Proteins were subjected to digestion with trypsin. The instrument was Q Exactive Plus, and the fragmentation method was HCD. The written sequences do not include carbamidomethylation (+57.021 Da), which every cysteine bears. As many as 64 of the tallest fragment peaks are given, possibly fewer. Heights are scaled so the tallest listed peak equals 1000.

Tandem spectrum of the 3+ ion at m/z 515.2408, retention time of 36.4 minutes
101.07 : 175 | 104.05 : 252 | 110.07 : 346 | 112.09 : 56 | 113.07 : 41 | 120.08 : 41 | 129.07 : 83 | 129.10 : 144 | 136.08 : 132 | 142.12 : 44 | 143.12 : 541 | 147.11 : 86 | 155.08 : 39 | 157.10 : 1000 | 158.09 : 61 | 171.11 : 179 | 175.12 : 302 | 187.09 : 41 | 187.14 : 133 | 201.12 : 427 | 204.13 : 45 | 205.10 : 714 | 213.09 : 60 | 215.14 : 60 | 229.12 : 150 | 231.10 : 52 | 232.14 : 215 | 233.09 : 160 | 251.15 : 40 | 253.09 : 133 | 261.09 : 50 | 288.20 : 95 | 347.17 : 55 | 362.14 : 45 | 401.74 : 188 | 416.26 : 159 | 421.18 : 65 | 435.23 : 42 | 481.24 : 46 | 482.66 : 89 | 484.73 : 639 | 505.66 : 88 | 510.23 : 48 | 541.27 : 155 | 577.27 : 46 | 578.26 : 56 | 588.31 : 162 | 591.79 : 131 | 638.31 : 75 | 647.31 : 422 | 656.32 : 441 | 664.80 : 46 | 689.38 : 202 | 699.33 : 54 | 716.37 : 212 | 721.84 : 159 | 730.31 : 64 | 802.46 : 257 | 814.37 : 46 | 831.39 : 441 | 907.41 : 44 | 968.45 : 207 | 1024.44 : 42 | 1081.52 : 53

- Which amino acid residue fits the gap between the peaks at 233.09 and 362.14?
  Observed 129.05, residue mass 129.04, matched to glutamate (E).

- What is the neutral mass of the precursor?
  Using (m/z − 1.00728) × 3, the mass is 1542.701 Da.

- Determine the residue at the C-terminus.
  Residue: arginine (R).

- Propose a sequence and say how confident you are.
  1. TMETLHDQGDQIR (90%)

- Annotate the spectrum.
  - y1, 175.12
- y2, 288.20
- y3, 416.26
- y5, 588.31
- y6, 716.37
- y7, 831.39
- y8, 968.45
- y8^2, 484.73
- y9^2, 541.27
- y10^2, 591.79
- y11^2, 656.32
- y12^2, 721.84
- b2, 233.09
- b3, 362.14
- y1-NH3, 158.09
- y6-NH3, 699.33
- y7-NH3, 814.37
- y11-H2O^2, 647.31
- a2, 205.10
- internal-TL-CO, 187.14
- internal-ET-H2O, 213.09
- internal-TL, 215.14
- internal-ET, 231.10
- internal-LH, 251.15
- internal-HD, 253.09
- internal-ME, 261.09
- internal-ETLH, 481.24
- Imm-Q, 101.07
- Imm-M, 104.05
- Imm-H, 110.07
- Imm-R-NH3, 112.09

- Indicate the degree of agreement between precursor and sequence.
  From the calculated m/z, 515.2438, an error of -5.9 ppm follows.